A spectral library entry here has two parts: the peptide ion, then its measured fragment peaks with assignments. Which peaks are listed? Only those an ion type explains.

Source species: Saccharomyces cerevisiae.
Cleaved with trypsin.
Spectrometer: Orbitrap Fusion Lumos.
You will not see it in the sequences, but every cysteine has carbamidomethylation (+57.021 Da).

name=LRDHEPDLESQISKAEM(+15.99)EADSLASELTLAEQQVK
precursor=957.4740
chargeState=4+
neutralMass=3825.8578
147.11, 12 [y1]
201.12, 9 [IS internal]
215.14, 11 [LT internal]
374.24, 12 [y3]
432.20, 10 [b7(2+)]
502.30, 18 [y4]
553.27, 18 [b9(2+)]
631.34, 38 [y5]
651.32, 17 [b5]
651.81, 10 [b11-H2O(2+)]
660.81, 24 [b11(2+)]
702.38, 100 [y6]
717.36, 24 [b12(2+)]
732.68, 9 [b19(3+)]
771.02, 20 [b20(3+)]
800.03, 20 [b21(3+)]
815.46, 47 [y7]
863.40, 13 [b7]
916.51, 84 [y8]
998.48, 10 [b17(2+)]
1029.59, 43 [y9]
1063.00, 22 [b18(2+)]
1098.52, 18 [b19(2+)]
1105.53, 14 [b9]
1156.03, 16 [b20(2+)]
1158.64, 13 [y10]
1190.54, 36 [b21-H2O(2+)]
1199.54, 26 [b21(2+)]
1245.67, 37 [y11]
1256.09, 21 [b22(2+)]
1283.09, 9 [b23-NH3(2+)]
1291.61, 21 [b23(2+)]
1316.70, 21 [y12]
1399.64, 14 [b25(2+)]
1400.15, 27 [b25(2+) isotope]
1433.70, 10 [b12]
1434.70, 11 [b12 isotope]
1497.71, 12 [b27-H2O(2+)]
Est. probability: 99%

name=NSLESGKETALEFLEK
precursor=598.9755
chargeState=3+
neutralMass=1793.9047
120.08, 11 [imm. F]
129.10, 41 [y1-H2O]
130.09, 8 [y1-NH3]
147.11, 22 [y1]
173.13, 20 [SL-CO internal]
174.09, 57 [a2]
184.07, 9 [b2-H2O]
186.12, 15 [GK internal]
201.12, 9 [SL internal]
202.08, 58 [b2]
215.14, 14 [LE-CO internal]
243.13, 23 [LE internal]
258.14, 18 [y2-H2O]
273.16, 9 [SGK internal]
276.16, 31 [y2]
297.16, 24 [b3-H2O]
298.14, 12 [b3-NH3]
315.17, 37 [b3]
389.24, 23 [y3]
390.20, 10 [LEF internal]
402.20, 11 [ESGK internal]
513.23, 9 [b5-H2O]
536.31, 58 [y4]
604.33, 11 [y10(2+)]
632.84, 19 [y11(2+)]
647.34, 11 [y5-H2O]
665.35, 70 [y5]
676.36, 84 [y12(2+)]
731.88, 80 [y13-H2O(2+)]
740.88, 100 [y13(2+)]
778.43, 77 [y6]
788.42, 13 [y14-H2O(2+)]
797.42, 98 [y14(2+)]
831.93, 9 [y15-H2O(2+)]
840.94, 40 [y15(2+)]
849.47, 53 [y7]
946.45, 10 [b9]
950.52, 60 [y8]
1017.48, 11 [b10]
1061.55, 11 [y9-H2O]
1079.56, 62 [y9]
1264.68, 8 [y11]
1351.71, 8 [y12]
Est. probability: 99%

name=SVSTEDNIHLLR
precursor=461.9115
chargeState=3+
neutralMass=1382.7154
110.07, 7 [imm. H]
159.11, 100 [a2]
175.12, 22 [y1]
187.11, 18 [b2]
288.20, 15 [y2]
401.29, 22 [y3]
496.27, 9 [y8-H2O(2+)]
505.28, 10 [y8(2+)]
538.35, 21 [y4]
555.80, 10 [y9(2+)]
590.81, 6 [y10-NH3(2+)]
599.31, 20 [y10(2+)]
651.43, 11 [y5]
765.47, 18 [y6]
880.50, 29 [y7]
1009.54, 27 [y8]
Est. probability: 99%